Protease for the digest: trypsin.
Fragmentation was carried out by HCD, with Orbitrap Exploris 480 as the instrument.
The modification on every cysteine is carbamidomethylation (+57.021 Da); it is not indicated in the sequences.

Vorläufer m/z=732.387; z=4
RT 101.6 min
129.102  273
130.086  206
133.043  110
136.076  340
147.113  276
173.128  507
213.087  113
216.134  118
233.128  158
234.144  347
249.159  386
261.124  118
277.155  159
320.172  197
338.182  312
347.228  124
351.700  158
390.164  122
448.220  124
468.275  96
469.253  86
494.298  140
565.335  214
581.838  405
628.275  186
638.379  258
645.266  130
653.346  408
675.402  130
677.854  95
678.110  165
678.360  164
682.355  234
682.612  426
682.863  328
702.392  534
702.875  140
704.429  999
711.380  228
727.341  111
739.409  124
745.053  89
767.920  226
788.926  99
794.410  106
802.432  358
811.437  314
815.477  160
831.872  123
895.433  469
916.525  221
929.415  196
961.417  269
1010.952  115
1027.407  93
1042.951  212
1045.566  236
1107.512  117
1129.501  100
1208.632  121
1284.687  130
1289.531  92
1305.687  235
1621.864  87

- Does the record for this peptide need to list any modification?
  No modification to report.

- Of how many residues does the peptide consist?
  The peptide has 26 residues.

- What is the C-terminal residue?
  Lysine, symbol K.

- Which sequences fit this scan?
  {"SIHSQLRLINLSDGSPYETLHAFISK": "90%"}

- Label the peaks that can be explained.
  [(129.102, "y1-H2O"), (130.086, "y1-NH3"), (136.076, "Y immonium"), (147.113, "y1"), (173.128, "a2"), (216.134, "y2-H2O"), (233.128, "internal-PY-CO"), (234.144, "y2"), (261.124, "internal-PY"), (320.172, "b3-H2O"), (338.182, "b3"), (347.228, "y3"), (351.700, "y6^2"), (390.164, "internal-PYE"), (468.275, "b8^2"), (469.253, "internal-LHAF"), (494.298, "y4"), (565.335, "y5"), (581.838, "b10^2"), (638.379, "b11^2"), (653.346, "y11^2"), (702.392, "y6"), (739.409, "b13^2"), (767.920, "b14^2"), (802.432, "b15-H2O^2"), (811.437, "b15^2"), (815.477, "y7"), (916.525, "y8"), (1045.566, "y9"), (1208.632, "y10"), (1305.687, "y11"), (1621.864, "b15")]

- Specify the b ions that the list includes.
  b3, b8, b10, b11, b13, b14 and b15.

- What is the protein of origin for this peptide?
  Dynein heavy chain, cytoplasmic (LOC113503403, A0A7E5WLB6), residues 129 to 154.

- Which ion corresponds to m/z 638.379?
  Peak m/z 638.379 -> b11^2: the first 11 residues (SIHSQLRLINL), charge 2+.

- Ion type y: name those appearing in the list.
  y1, y2, y3, y4, y5, y6, y7, y8, y9, y10 and y11.